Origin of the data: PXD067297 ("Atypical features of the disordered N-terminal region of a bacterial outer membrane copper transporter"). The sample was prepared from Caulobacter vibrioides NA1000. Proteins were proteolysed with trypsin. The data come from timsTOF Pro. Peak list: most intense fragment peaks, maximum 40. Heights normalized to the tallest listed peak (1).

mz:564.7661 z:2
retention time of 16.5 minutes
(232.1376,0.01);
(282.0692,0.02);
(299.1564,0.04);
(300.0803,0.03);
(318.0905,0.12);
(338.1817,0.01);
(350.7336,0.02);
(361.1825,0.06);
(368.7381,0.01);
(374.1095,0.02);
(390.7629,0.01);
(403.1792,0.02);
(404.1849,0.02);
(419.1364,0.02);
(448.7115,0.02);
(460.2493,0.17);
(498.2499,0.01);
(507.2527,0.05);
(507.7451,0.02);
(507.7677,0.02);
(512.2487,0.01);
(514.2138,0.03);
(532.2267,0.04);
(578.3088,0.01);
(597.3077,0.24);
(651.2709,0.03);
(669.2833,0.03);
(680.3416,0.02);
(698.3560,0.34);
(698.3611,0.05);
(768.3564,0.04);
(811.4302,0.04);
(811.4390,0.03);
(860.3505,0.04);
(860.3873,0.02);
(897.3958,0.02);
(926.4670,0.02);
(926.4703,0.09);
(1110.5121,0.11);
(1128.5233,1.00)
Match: DSDITHVEGR, 99%
Modified residues: none
Elemental formula: C45H73N15O19
Precursor mass error: -2.7 ppm
Bond coverage: 8 of 9
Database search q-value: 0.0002
Protein's organism: Caulobacter vibrioides
Measured neutral mass: 1127.518 Da
Residues whose order the peaks leave open: G9-R10
Peak assignments:
m/z 232.14: y2
m/z 299.16: y5^2
m/z 300.08: b3-H2O
m/z 318.09: b3
m/z 338.18: THV internal
m/z 361.18: y3
m/z 460.25: y4
m/z 498.25: y9-H2O^2
m/z 507.25: y9^2
m/z 514.21: b5-H2O
m/z 532.23: b5
m/z 597.31: y5
m/z 651.27: b6-H2O
m/z 669.28: b6
m/z 680.34: y6-H2O
m/z 698.36: y6
m/z 768.36: b7
m/z 811.44: y7
m/z 897.40: b8
m/z 926.47: y8
m/z 1128.52: parent